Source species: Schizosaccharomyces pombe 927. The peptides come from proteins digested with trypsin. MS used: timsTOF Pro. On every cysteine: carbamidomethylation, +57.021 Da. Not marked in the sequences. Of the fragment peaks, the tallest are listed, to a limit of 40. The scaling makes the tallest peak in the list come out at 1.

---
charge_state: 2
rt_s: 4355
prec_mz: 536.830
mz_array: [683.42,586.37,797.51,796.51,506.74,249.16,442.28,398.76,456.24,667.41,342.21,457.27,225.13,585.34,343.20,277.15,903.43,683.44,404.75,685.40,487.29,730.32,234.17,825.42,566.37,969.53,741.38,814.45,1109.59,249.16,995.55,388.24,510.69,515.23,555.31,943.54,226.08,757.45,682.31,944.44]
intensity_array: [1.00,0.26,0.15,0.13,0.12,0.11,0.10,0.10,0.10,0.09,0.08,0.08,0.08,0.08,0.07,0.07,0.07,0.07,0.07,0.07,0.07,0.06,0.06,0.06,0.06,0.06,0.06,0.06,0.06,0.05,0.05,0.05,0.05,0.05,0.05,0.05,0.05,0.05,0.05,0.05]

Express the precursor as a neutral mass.
1071.645 Da, where the mass equals 2 times (m/z − 1.00728).

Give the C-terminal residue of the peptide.
R, that is, arginine.

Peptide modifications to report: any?
Negative.

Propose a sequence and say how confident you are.
- YLLPVVVNR (99%)

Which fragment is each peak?
388.24 (y3+) | 683.42 (y6+) | 342.21 (y6++) | 796.51 (y7+) | 398.76 (y7++) | 277.15 (b2+) | 487.29 (b4+) | 586.37 (b5+) | 667.41 (b6-H2O+) | 249.16 (a2+)

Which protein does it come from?
Vacuolar protein sorting-associated protein 35 (vps35, O74552), residues 554 to 562.

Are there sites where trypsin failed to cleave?
Zero missed sites.